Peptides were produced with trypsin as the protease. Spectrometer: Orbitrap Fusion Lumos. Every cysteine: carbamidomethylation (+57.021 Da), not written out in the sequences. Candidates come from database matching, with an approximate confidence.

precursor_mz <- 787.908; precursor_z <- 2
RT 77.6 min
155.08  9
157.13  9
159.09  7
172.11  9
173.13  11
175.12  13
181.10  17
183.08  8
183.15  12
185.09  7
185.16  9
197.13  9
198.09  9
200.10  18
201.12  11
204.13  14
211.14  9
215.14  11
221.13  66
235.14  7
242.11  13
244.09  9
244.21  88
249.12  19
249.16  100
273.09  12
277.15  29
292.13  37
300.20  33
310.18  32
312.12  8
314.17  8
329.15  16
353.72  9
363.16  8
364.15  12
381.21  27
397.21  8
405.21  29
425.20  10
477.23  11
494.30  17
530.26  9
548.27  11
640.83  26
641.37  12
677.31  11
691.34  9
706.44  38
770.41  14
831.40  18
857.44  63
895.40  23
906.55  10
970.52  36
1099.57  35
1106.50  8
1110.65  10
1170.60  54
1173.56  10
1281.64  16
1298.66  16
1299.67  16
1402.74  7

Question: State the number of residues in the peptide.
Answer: Number of residues: 13.

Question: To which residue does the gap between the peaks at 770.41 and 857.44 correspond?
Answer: It works out to 87.03, which fits serine (S) (residue mass 87.03).

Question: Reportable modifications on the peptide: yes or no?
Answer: No, there is none to report.

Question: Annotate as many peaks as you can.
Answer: 249.16 [a2] | 857.44 [y7] | 1170.60 [y10] | 292.13 [int(YQ)] | 970.52 [y8] | 1099.57 [y9] | 310.18 [y2] | 277.15 [b2] | 405.21 [b3] | 381.21 [y3] | 640.83 [y11-H2O++] | 200.10 [int(QA)] | 494.30 [y4] | 1299.67 [y11 M+1] | 1298.66 [y11] | 1281.64 [y11-NH3] | 329.15 [int(QAE)] | 770.41 [y6] | 641.37 [y5] | 364.15 [int(SEF)] | 201.12 [int(IS)] | 477.23 [int(ISEF)] | 173.13 [int(IS-CO)] | 172.11 [int(QA-CO)] | 314.17 [int(AEI)] | 363.16 [int(YQA)]

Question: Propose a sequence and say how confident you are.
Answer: {"LYQAEISEFLAYK": "99%"}

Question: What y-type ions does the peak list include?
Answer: y2, y3, y4, y5, y6, y7, y8, y9, y10 and y11.

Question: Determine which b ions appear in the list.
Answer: b2 and b3.

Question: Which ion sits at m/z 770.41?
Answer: mz=770.41; ion=y6; description=the last 6 residues (EFLAYK), charge 1+